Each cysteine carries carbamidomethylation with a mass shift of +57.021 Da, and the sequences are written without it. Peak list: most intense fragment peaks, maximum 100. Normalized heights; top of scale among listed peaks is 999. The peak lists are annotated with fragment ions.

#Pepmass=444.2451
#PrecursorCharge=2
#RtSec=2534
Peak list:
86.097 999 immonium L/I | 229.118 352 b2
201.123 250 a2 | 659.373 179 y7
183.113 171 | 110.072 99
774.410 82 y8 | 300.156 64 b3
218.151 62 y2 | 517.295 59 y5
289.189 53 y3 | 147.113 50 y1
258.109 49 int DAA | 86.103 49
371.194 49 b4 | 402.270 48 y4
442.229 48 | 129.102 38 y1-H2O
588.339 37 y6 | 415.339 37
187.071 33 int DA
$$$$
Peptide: LDAADLAAK (confidence 0.99)
Chemical formula: C38H66N10O14
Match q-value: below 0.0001
From protein: Glutamyl-tRNA(Gln) amidotransferase subunit A (gatA, A0AAD3X4W2)

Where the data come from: The specimen is from Microbacterium sp. Digestion enzyme: trypsin. Instrument | Q Exactive HF.